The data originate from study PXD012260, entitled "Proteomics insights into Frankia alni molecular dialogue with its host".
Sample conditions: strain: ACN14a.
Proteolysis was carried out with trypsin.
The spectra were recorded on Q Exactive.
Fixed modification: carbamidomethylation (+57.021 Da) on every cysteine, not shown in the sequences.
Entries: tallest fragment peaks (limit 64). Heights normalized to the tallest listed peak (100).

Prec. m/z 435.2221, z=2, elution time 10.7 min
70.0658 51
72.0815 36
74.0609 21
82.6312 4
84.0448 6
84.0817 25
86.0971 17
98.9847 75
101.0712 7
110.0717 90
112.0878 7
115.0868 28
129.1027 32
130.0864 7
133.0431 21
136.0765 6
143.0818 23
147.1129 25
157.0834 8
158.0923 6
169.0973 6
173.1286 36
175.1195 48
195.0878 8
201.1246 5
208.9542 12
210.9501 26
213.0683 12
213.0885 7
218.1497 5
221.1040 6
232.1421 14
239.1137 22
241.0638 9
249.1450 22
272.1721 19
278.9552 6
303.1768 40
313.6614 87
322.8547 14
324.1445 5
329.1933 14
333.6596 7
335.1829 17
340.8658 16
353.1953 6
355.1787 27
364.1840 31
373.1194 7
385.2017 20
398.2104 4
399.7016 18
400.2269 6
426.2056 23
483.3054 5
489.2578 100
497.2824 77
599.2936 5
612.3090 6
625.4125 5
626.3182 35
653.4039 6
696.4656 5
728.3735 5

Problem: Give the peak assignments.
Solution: 74.0609: imm. T; 110.0717: imm. H; 112.0878: imm. R-NH3; 115.0868: a2+; 143.0818: b2+; 158.0923: y1-NH3+; 175.1195: y1+; 221.1040: TH-H2O internal; 232.1421: y2+; 239.1137: TH internal; 303.1768: y3+; 313.6614: y5++; 324.1445: HW internal; 355.1787: y6-H2O++; 364.1840: y6++; 399.7016: y7++; 489.2578: y4+; 626.3182: y5+

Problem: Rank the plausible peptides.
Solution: {"AATHWAGR": "99%"}

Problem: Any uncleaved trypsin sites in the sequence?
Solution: Missed cleavages: none.

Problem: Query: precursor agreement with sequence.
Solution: That is an error of -0.8 ppm, since the calculated m/z is 435.2225.